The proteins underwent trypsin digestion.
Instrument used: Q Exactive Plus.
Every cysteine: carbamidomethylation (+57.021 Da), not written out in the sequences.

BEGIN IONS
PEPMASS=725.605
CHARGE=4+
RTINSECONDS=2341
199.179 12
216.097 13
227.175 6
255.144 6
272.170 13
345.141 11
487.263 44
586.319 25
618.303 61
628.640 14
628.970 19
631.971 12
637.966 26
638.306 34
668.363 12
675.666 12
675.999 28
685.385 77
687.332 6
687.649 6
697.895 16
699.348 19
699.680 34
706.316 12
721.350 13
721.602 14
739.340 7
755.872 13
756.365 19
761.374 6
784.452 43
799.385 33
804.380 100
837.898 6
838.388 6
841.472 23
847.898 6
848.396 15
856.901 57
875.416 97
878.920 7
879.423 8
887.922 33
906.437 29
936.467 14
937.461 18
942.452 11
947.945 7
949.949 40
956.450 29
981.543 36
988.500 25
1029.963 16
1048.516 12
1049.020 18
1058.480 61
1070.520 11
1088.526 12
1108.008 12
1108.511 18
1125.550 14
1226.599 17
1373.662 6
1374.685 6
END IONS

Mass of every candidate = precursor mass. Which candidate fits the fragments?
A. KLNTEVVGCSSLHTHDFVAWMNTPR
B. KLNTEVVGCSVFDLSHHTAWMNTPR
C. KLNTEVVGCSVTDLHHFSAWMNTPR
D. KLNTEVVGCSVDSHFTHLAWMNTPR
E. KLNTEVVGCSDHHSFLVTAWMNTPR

D: KLNTEVVGCSVDSHFTHLAWMNTPR.

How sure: 99%
Interpreted peaks: y2 = 272.170, y4 = 487.263, y5 = 618.303, y6 = 804.380, y7 = 875.416, y8 = 988.500, y9 = 1125.550, y10 = 1226.599, y11 = 1373.662, y11^2+ = 687.332, y12^2+ = 755.872, y13^2+ = 799.385, y14^2+ = 856.901, y15^2+ = 906.437, y16^2+ = 949.949, y17^2+ = 1029.963, y18^2+ = 1058.480, y19^2+ = 1108.008, b5 = 586.319, b6 = 685.385, b7 = 784.452, b8 = 841.472, b10 = 1088.526, b16^2+ = 887.922, b17^2+ = 956.450, b17^3+ = 637.966, b18^3+ = 675.666, b19^2+ = 1048.516, b19^3+ = 699.348, b20^3+ = 761.374, y2-17 = 255.144, y14-18^2+ = 847.898, y14-17^2+ = 848.396, b6-17 = 668.363, b10-18 = 1070.520, b16-18^2+ = 878.920, b16-17^2+ = 879.423, b17-17^2+ = 947.945, prec-17^4+ = 721.350, NT internal = 216.097, NTE internal = 345.141, b17^3+ isotope = 638.306, b18^3+ isotope = 675.999, b19^3+ isotope = 699.680, prec-17^4+ isotope = 721.602, b19^2+ isotope = 1049.020, y19^2+ isotope = 1108.511